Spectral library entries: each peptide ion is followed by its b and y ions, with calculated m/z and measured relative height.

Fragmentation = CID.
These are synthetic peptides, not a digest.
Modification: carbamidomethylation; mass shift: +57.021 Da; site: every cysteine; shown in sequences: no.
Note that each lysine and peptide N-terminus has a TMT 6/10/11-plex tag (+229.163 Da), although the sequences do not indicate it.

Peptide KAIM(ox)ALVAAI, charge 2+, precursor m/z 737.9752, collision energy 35
495.315	6	b_5(2+)
551.857	33	b_6(2+)
587.428	4	b_1
601.391	70	b_7(2+)
636.909	68	b_8(2+)
658.465	3	b_2
672.428	100	b_9(2+)
771.549	1	b_3
989.622	1	b_5
1102.706	2	b_6
1201.774	1	b_7

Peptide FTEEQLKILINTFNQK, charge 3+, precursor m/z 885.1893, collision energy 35
376.276	14	y_1
377.239	11	b_1
478.286	5	b_2
504.334	10	y_2
603.856	1	y_8(2+)
607.329	13	b_3
618.377	25	y_3
667.890	93	b_7(2+)
724.432	100	b_8(2+)
736.371	13	b_4
765.446	24	y_4
780.974	99	b_9(2+)
837.516	71	b_10(2+)
839.027	12	y_10(2+)
864.430	24	b_5
866.493	29	y_5
894.537	39	b_11(2+)
895.569	9	y_11(2+)
945.061	17	b_12(2+)
959.598	18	y_12(2+)
977.514	13	b_6
980.536	63	y_6
1018.595	13	b_13(2+)
1024.119	21	y_13(2+)
1075.617	22	b_14(2+)
1088.641	8	y_14(2+)
1093.620	42	y_7
1139.165	38	y_15(2+)
1206.704	36	y_8
1319.788	18	y_9
1334.772	4	b_7
1447.856	4	b_8
1560.940	3	b_9
1674.024	6	b_10
1677.046	1	y_10
1788.067	1	b_11

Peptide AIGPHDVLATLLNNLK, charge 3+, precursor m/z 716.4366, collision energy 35
245.184	6	y_2(2+)
301.207	6	b_1
353.216	4	b_5(2+)
359.226	4	y_4(2+)
376.276	79	y_1
410.729	15	b_6(2+)
414.291	6	b_2
415.768	4	y_5(2+)
460.264	28	b_7(2+)
471.313	10	b_3
472.311	9	y_6(2+)
489.360	43	y_2
516.806	26	b_8(2+)
522.834	6	y_7(2+)
552.324	40	b_9(2+)
558.353	15	y_8(2+)
568.366	4	b_4
602.848	24	b_10(2+)
603.403	93	y_3
614.895	15	y_9(2+)
659.390	100	b_11(2+)
664.429	13	y_10(2+)
705.424	21	b_5
721.943	3	y_11(2+)
772.954	31	b_13(2+)
790.472	4	y_12(2+)
820.451	10	b_6
829.975	35	b_14(2+)
830.530	69	y_5
838.998	12	y_13(2+)
867.509	7	y_14(2+)
886.517	74	b_15(2+)
919.520	12	b_7
924.051	6	y_15(2+)
943.614	25	y_6
1032.604	3	b_8
1044.661	21	y_7
1103.641	3	b_9
1115.699	6	y_8
1228.783	4	y_9
1317.773	3	b_11
1327.851	3	y_10

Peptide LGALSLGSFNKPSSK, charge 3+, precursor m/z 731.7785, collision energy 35
343.254	12	b_1
376.276	7	y_1
400.276	11	b_2
463.308	8	y_2
471.313	22	b_3
502.829	14	y_5(2+)
550.340	5	y_3
559.850	16	y_6(2+)
584.397	18	b_4
633.385	8	y_7(2+)
647.393	100	y_4
671.429	18	b_5
676.901	9	y_8(2+)
705.411	37	y_9(2+)
761.953	14	y_10(2+)
773.971	89	b_11(2+)
784.513	12	b_6
805.469	39	y_11(2+)
822.498	1	b_12(2+)
841.534	8	b_7
862.011	26	y_12(2+)
866.014	5	b_13(2+)
897.530	12	y_13(2+)
909.530	7	b_14(2+)
926.041	68	y_14(2+)
928.567	8	b_8
1004.650	7	y_5
1075.635	4	b_9
1118.693	5	y_6
1189.678	7	b_10
1265.762	1	y_7
1352.794	1	y_8
1409.815	4	y_9
1546.936	1	b_11

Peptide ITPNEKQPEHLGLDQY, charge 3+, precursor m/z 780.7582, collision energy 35
310.140	2	y_2
343.254	7	b_1
425.167	2	y_3
444.302	9	b_2
536.259	7	y_9(2+)
571.353	25	b_6(2+)
595.272	7	y_5
600.288	5	y_10(2+)
635.382	91	b_7(2+)
655.398	2	b_4
683.908	27	b_8(2+)
708.356	11	y_6
748.430	84	b_9(2+)
784.440	2	b_5
816.959	100	b_10(2+)
845.415	16	y_7
873.501	59	b_11(2+)
902.012	20	b_12(2+)
948.986	7	y_14(2+)
958.554	18	b_13(2+)
999.510	9	y_15(2+)
1016.067	55	b_14(2+)
1071.510	16	y_9
1269.757	2	b_7

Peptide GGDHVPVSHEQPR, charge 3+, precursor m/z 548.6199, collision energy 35
272.172	1	y_2
298.653	22	b_4(2+)
333.670	1	y_5(2+)
348.187	14	b_5(2+)
377.186	4	y_6(2+)
396.714	1	b_6(2+)
400.230	3	y_3
446.248	3	b_7(2+)
459.240	13	b_3
475.246	100	y_8(2+)
489.764	2	b_8(2+)
524.780	7	y_9(2+)
529.273	4	y_4
593.310	6	y_10(2+)
596.299	17	b_4
622.815	3	b_10(2+)
666.332	3	y_5
686.844	2	b_11(2+)
695.367	34	b_5
753.364	7	y_6
852.432	1	y_7
949.485	21	y_8

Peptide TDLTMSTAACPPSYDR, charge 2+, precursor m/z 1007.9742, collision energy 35
331.218	6	b_1
446.245	100	b_2
453.209	3	y_3
540.241	6	y_4
559.329	27	b_3
612.769	1	y_11(2+)
637.294	12	y_5
660.377	31	b_4
734.347	95	y_6
785.355	4	y_14(2+)
791.417	33	b_5
842.869	1	y_15(2+)
878.449	19	b_6
894.377	27	y_7
965.415	31	y_8
979.497	10	b_7
1036.452	20	y_9
1050.534	16	b_8
1121.571	33	b_9
1137.499	15	y_10
1224.531	22	y_11
1281.602	38	b_10
1355.572	14	y_12
1378.654	1	b_11
1456.620	14	y_13
1569.704	14	y_14
1840.829	3	b_15

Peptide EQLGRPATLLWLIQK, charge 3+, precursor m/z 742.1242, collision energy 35
359.213	6	b_1
365.755	2	y_4(2+)
376.276	24	y_1
407.243	8	b_5(2+)
458.795	4	y_5(2+)
487.271	18	b_2
491.288	2	b_7(2+)
504.334	39	y_2
541.811	5	b_8(2+)
598.353	25	b_9(2+)
600.355	7	b_3
617.418	50	y_3
622.402	2	y_8(2+)
654.896	60	b_10(2+)
657.377	5	b_4
706.447	1	y_10(2+)
730.502	36	y_4
747.935	49	b_11(2+)
784.498	2	y_11(2+)
804.477	100	b_12(2+)
813.478	11	b_5
861.019	50	b_13(2+)
869.551	9	y_13(2+)
916.582	24	y_5
925.049	25	b_14(2+)
933.580	25	y_14(2+)
981.568	2	b_7
1029.666	9	y_6
1142.750	2	y_7
1195.700	3	b_9
1308.784	16	b_10
1411.887	6	y_10
1494.863	3	b_11
1607.947	2	b_12
1721.031	2	b_13

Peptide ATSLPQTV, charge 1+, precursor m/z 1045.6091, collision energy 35
301.207	2	b_1
402.255	9	b_2
444.245	5	y_4
489.287	35	b_3
557.329	1	y_5
602.371	100	b_4
699.424	2	b_5
745.409	1	y_7
827.482	17	b_6
928.530	26	b_7